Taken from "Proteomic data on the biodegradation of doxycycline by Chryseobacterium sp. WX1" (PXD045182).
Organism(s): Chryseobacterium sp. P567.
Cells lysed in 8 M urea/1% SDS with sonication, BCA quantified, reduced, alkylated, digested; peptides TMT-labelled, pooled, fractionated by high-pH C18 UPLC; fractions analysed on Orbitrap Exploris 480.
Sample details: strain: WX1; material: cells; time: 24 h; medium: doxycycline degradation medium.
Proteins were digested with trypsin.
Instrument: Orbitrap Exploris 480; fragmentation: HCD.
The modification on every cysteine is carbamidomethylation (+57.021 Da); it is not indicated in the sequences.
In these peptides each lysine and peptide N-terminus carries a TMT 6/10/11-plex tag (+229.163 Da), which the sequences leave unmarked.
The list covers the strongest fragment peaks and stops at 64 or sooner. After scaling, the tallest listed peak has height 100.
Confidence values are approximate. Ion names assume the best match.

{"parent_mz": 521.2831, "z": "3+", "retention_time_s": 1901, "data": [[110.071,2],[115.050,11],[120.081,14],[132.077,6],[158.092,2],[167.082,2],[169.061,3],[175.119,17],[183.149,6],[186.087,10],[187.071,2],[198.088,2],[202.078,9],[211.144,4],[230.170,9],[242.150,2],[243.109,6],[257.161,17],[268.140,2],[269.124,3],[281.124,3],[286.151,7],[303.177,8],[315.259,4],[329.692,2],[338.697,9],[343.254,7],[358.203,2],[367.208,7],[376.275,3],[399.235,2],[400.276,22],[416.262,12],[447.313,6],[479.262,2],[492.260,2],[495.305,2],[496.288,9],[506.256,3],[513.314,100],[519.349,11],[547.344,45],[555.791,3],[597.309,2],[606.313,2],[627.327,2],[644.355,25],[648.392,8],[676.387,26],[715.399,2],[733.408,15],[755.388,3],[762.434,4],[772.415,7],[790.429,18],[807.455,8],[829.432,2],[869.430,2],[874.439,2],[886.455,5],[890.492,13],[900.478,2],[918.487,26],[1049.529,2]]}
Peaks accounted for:
m/z 175.119: y1
m/z 303.177: y2
m/z 416.262: y3
m/z 513.314: y4
m/z 257.161: y4^2
m/z 644.355: y5
m/z 772.415: y6
m/z 829.432: y7
m/z 886.455: y8
m/z 343.254: b1
m/z 400.276: b2
m/z 547.344: b3
m/z 676.387: b4
m/z 733.408: b5
m/z 790.429: b6
m/z 918.487: b7
m/z 1049.529: b8
m/z 158.092: y1-NH3
m/z 286.151: y2-NH3
m/z 399.235: y3-NH3
m/z 495.305: y4-H2O
m/z 496.288: y4-NH3
m/z 627.327: y5-NH3
m/z 755.388: y6-NH3
m/z 869.430: y8-NH3
m/z 715.399: b5-H2O
m/z 900.478: b7-H2O
m/z 315.259: a1
m/z 519.349: a3
m/z 648.392: a4
m/z 762.434: a6
m/z 890.492: a7
m/z 115.050: int(GG)
m/z 169.061: int(EG-H2O)
m/z 183.149: int(PL-CO)
m/z 186.087: int(GQ)
m/z 187.071: int(EG)
m/z 211.144: int(PL)
m/z 242.150: int(LQ)
m/z 243.109: int(GGQ)
m/z 120.081: Imm-F
m/z 230.170: cleaved tag
Peptide: IGFEGGQMPLQR (99%)
Modifications: only the fixed ones; Calculated monoisotopic mass: 1560.8285 Da; Mass error: -0.7 ppm; Matched intensity: 86%; Backbone bonds with an ion: 11 of 11; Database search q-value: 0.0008; Observed mass: 1560.827 Da; Residues whose order the peaks leave open: none